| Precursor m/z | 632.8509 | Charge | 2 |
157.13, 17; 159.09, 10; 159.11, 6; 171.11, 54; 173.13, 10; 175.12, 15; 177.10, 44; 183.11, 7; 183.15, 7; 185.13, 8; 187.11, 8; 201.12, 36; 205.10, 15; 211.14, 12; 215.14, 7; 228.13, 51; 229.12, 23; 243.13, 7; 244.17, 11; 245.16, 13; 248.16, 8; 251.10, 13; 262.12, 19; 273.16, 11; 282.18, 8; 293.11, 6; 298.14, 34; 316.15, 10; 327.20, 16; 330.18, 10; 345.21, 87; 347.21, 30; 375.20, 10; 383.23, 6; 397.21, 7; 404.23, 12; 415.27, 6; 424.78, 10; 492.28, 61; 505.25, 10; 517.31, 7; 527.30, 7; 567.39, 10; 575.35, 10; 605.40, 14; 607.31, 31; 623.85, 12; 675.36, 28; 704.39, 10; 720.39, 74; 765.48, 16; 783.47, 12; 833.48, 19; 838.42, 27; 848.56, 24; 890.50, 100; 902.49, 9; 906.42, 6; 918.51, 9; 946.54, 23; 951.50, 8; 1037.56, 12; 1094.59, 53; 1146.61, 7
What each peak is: 248.16 = y2 +TK, 345.21 = y3 +P, 492.28 = y4 +F, 607.31 = y5 +D, 720.39 = y6 +L, 833.48 = y7 +I, 890.50 = y8 +G, 1037.56 = y9 +F, 1094.59 = y10 +G, 171.11 = b2 +GL, 228.13 = b3 +G, 375.20 = b4 +F, 327.20 = y3-H2O, 527.30 = b6-H2O, 347.21 = a4, 623.85 = p-H2O^2+, 177.10 = internal-GF-CO, 201.12 = internal-LD-CO, 205.10 = internal-GF, 229.12 = internal-LD, 262.12 = internal-GFG
Candidate: GLGFGILDFPTK
Confidence: near certain, 99%
Alternative assignments: none close
Modifications: none
Error: +0.7 ppm
Explained intensity: 60%
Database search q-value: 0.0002

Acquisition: The sample is from Aquifex aeolicus. Conditions of this sample: strain: VF5; material: cells; medium: SME mineral medium with thiosulfate under H2/CO2; time: late exponential phase; extract: total protein extract (5% SDS), S-Trap digestion. Digestion protease: trypsin. Instrument = Q Exactive; fragmentation = HCD.